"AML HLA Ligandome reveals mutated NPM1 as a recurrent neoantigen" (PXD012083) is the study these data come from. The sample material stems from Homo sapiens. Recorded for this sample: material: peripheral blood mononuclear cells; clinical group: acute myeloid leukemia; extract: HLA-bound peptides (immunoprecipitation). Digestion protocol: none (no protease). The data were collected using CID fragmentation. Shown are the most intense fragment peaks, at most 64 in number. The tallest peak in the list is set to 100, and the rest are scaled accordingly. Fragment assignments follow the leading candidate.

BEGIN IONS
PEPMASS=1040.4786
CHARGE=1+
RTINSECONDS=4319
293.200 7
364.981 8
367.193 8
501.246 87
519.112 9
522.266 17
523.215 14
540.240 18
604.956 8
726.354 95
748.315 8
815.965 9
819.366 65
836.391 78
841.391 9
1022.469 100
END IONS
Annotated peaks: 501.246 = y4; 522.266 = int. PQPQA; 523.215 = b5-NH3; 540.240 = b5; 726.354 = y6; 748.315 = b7-NH3; 819.366 = b8-NH3; 836.391 = b8; 841.391 = y7; 1022.469 = precursor-H2O
Proposed sequence: QADPQPQAW
Assignment confidence: firm, 99%
Close rivals: none in contention
Mass error: -0.9 ppm
Matched intensity: 91%
Backbone bonds with an ion: 4 of 8
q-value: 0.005
Measured neutral mass: 1039.471 Da
Stretches of unproven order: Q1-A2, P4-Q5, P6-A8